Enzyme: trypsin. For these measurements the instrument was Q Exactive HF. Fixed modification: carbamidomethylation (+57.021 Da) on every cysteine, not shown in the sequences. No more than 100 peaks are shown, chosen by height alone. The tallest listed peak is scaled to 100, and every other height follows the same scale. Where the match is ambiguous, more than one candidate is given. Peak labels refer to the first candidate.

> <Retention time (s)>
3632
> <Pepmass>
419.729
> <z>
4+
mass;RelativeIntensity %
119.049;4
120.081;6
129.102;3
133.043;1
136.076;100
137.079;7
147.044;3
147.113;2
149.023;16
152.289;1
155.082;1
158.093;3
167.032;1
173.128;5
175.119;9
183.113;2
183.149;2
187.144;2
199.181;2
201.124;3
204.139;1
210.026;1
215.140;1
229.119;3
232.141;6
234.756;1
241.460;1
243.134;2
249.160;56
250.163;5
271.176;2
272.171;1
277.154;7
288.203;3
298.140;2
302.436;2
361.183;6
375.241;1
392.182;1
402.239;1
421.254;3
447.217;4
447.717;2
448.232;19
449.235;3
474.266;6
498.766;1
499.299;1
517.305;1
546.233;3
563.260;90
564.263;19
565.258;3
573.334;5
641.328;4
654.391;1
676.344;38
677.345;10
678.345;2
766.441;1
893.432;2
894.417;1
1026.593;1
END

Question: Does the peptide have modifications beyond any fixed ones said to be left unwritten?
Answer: No, there is none to report.

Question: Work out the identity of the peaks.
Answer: 175.119 = y1 +R, 232.141 = y2 +G, 361.183 = y3 +E, 474.266 = y4 +I, 573.334 = y5 +V, 243.134 = b2 +LE, 893.432 = b7, 447.217 = b7++, 158.093 = y1-NH3, 766.441 = y7-NH3, 215.140 = a2, 136.076 = imm. Y, 137.079 = imm. Y isotope, 447.717 = b7++ isotope

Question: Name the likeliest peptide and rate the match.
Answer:
1. LEVHYHNPLVIEGR (prob. 0.99)

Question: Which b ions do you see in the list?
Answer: b2 and b7.

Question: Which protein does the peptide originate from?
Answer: Dopamine beta-hydroxylase (DBH, P09172), residues 330 to 343.

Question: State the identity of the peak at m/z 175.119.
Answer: At m/z 175.119 the ion is y1, which denotes the last residue (R), charge 1+.